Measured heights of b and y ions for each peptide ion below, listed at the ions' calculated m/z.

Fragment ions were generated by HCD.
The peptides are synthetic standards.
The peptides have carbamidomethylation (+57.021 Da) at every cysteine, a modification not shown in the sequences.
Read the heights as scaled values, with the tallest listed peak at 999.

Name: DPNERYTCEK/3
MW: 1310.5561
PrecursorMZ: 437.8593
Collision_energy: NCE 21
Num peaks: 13
147.113 24 y1
213.087 83 b2
269.121 12 y4²⁺
276.155 12 y2
306.640 36 b5²⁺
388.172 24 b6²⁺
428.703 71 y6²⁺
436.186 155 y3
493.224 178 y7²⁺
537.234 83 y4
550.245 999 y8²⁺
598.772 274 y9²⁺
700.297 36 y5

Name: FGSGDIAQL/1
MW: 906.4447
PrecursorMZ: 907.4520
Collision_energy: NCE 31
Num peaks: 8
205.097 100 b2
260.160 150 y2
292.129 90 b3
331.198 70 y3
464.178 999 b5
577.262 260 b6
648.299 260 b7
776.357 120 b8

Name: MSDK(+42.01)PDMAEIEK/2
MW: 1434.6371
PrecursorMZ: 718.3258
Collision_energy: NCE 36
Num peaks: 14
147.113 210 y1
219.080 180 b2
276.155 130 y2
334.107 60 b3
389.239 200 y3
466.723 70 y8²⁺
518.282 160 y4
589.319 180 y5
720.360 240 y6
835.387 140 y7
932.439 999 y8
1102.545 30 y9
1217.572 30 y10
1304.604 30 y11

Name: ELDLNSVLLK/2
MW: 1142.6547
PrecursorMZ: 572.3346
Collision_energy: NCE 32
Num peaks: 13
147.113 350 y1
243.134 110 b2
260.197 340 y2
358.161 100 b3
373.281 400 y3
393.758 20 y7²⁺
472.349 130 y4
559.381 460 y5
672.320 20 b6
673.424 999 y6
786.508 370 y7
901.535 819 y8
1014.619 30 y9

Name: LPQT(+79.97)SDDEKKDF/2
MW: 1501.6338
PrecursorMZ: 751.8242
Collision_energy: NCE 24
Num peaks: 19
211.144 90 b2
281.113 70 y2
339.203 50 b3
409.208 250 y3
520.217 80 b4
537.303 180 y4
607.249 80 b5
611.771 689 b10²⁺
666.346 220 y5
669.285 999 b11²⁺
695.282 889 y11²⁺
722.276 180 b6
781.373 80 y6
837.303 230 b7
896.400 100 y7
966.345 140 b8
983.432 250 y8
1094.440 200 b9
1164.446 80 y9

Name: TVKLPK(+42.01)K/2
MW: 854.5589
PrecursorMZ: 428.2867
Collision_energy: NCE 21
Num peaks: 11
147.113 90 y1
201.123 400 b2
317.218 20 y2
328.229 869 y5²⁺
329.218 40 b3
377.763 110 y6²⁺
414.271 420 y3
442.302 170 b4
527.355 360 y4
655.450 999 y5
709.461 90 b6

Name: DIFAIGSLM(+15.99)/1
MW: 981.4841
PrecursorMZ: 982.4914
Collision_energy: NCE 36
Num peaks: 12
166.053 480 y1
229.118 330 b2
279.137 310 y2
366.169 80 y3
376.187 999 b3
423.191 110 y4
447.224 779 b4
536.275 120 y5
560.308 60 b5
607.312 30 y6
617.329 30 b6
704.361 10 b7

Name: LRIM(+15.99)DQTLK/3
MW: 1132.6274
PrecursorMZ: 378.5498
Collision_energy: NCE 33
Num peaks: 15
147.113 999 y1
260.197 378 y2
265.660 49 b4²⁺
270.192 975 b2
323.173 49 b5²⁺
361.245 426 y3
383.277 658 b3
489.303 85 y4
510.779 73 y8²⁺
530.312 195 b4
604.330 158 y5
645.339 134 b5
751.365 37 y6
773.397 24 b6
874.445 24 b7

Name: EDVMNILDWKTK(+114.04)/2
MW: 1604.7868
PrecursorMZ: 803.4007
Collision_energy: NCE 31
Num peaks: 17
245.077 500 b2
261.156 180 y1
344.145 529 b3
362.203 420 y2
475.186 60 b4
490.298 410 y3
589.229 180 b5
676.378 599 y4
702.313 210 b6
791.405 579 y5
815.397 40 b7
904.489 999 y6
930.424 30 b8
1017.573 310 y7
1116.503 30 b9
1131.616 390 y8
1262.656 170 y9

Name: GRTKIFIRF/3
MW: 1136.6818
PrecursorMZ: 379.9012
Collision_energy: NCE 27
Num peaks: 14
166.086 150 y1
214.130 70 b2
222.140 50 b4²⁺
278.682 250 b5²⁺
291.674 70 y4²⁺
315.178 50 b3
322.187 50 y2
348.216 30 y5²⁺
352.216 30 b6²⁺
435.271 460 y3
443.272 599 b4
556.357 70 b5
582.340 999 y4
695.424 130 y5

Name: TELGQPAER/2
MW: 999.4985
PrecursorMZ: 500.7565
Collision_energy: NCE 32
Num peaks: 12
175.119 100 y1
231.098 709 b2
304.162 20 y2
344.182 50 b3
375.199 20 y3
385.711 20 y7²⁺
401.203 20 b4
472.251 729 y4
600.310 90 y5
657.331 819 y6
770.416 999 y7
899.458 30 y8

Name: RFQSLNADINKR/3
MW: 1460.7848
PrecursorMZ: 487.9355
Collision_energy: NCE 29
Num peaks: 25
175.119 583 y1
216.621 55 b3²⁺
260.137 111 b4²⁺
265.674 194 y4²⁺
303.214 55 y2
304.177 83 b2
316.679 55 b5²⁺
323.188 166 y5²⁺
358.706 250 y6²⁺
373.701 83 b6²⁺
409.219 111 b7²⁺
415.728 222 y7²⁺
417.257 416 y3
432.235 278 b3
472.270 55 y8²⁺
519.267 999 b4
530.341 416 y4
632.352 611 b5
645.368 527 y5
653.349 28 y11²⁺
716.405 389 y6
746.394 278 b6
817.432 55 b7
830.448 389 y7
932.458 139 b8